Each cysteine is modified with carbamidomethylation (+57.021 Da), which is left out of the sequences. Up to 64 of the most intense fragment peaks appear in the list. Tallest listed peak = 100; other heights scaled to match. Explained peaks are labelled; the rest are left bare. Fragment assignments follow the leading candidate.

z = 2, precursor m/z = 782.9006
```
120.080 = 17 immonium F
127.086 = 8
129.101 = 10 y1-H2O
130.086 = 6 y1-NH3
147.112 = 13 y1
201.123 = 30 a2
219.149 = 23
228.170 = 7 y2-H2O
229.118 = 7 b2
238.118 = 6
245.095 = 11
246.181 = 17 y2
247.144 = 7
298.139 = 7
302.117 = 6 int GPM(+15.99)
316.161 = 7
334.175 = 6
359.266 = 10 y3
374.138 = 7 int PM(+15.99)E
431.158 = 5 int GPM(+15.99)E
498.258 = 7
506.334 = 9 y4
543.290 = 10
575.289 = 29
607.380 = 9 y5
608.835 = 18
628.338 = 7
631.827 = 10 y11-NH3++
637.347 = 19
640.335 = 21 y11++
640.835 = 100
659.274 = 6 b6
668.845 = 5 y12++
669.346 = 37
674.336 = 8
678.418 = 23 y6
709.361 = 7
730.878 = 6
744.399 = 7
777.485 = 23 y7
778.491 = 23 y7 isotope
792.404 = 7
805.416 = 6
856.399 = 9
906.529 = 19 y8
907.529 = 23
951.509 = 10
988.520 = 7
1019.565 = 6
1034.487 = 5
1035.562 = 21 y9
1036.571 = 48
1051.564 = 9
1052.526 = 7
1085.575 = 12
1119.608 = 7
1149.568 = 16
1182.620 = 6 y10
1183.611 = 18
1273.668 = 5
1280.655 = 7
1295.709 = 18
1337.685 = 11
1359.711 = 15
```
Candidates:
1. DLGPM(+15.99)EEVATFLVK (99%)
Molecular formula: C70H113N15O23S
Theoretical neutral mass: 1563.7854 Da
Precursor error: +0.8 ppm
Protein match: PsbP C-terminal domain-containing protein (KIW84_066365, A0A9D4WJD8)
Position in protein: 138-151
Species: Pisum sativum
Measured neutral mass: 1563.787 Da
Residues the ladder does not order: D1-L2
Probable co-eluting peptide: VFSIDTVVKPLPPVM(+15.99)AYNVSR [z=3] - b2 = 247.144, b3 = 334.175, y6 = 709.361, y7 = 856.399, y9 = 1052.526, y10 = 1149.568, y12 = 1359.711

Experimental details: The sample under study is from Lathyrus oleraceus. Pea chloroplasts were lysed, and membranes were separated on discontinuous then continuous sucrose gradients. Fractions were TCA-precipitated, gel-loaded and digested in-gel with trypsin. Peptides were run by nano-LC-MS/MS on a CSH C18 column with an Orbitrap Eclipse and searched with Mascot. Experimental condition: material: chloroplast membrane fraction; extract: sucrose gradient membrane fraction, in-gel tryptic digest. Digestion: trypsin. MS used: Orbitrap Eclipse.